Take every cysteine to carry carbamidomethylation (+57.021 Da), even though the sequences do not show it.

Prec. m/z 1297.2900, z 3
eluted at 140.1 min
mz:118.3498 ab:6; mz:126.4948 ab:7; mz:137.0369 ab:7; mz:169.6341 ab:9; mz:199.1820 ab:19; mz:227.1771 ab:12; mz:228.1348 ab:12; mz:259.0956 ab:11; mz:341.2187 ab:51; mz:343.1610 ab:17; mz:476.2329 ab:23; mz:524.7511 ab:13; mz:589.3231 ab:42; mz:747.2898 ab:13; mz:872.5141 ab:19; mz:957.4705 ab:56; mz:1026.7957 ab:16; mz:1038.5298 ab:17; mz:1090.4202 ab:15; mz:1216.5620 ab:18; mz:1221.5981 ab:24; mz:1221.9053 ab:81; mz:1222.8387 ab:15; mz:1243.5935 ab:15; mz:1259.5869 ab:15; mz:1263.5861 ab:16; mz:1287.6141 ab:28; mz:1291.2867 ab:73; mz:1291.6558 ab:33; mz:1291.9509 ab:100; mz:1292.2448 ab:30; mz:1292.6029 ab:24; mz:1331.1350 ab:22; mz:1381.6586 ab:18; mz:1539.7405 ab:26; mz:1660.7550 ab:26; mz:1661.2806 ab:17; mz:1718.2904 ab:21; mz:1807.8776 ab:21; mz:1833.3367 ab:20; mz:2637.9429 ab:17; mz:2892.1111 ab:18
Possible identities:
  IINLDNESQTTSSSNN[+0.9840]EKPGEQEKEEDIAVLAEEK, 0.45
  IINLDNESQTTSSSN[+0.9840]NEKPGEQEKEEDIAVLAEEK, 0.40
  none of these, 0.15
Same sequence; the site is what is uncertain.
Organism: Homo sapiens
Observed mass: 3888.848 Da
Fragment annotation for the leading candidate: 476.2329 [y4], 589.3231 [y5 +L], 872.5141 [y8 +IAV], 957.4705 [y17 2+], 1287.6141 [y23 2+], 1331.1350 [y24 2+ +S], 1381.6586 [y25 2+ +T], 1539.7405 [y28 2+ +SQT], 1661.2806 [y30 2+ +NE], 1221.9053 [y33 3+ +NLD], 227.1771 [b2 +II], 341.2187 [b3 +N], 1807.8776 [b33 2+], 199.1820 [a2], 1291.2867 [prec-H2O 3+], 228.1348 [internal IN], 259.0956 [internal EE], 343.1610 [internal NLD]

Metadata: Material from Homo sapiens was analysed. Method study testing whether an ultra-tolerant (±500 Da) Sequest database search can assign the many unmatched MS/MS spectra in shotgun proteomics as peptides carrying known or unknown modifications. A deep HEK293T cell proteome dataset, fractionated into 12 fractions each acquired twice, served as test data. Conditions of this sample: strain: HEK293T; material: cells; method: Q Exactive, data-dependent MS/MS. Digestion protease: trypsin. Precursors were fragmented using HCD.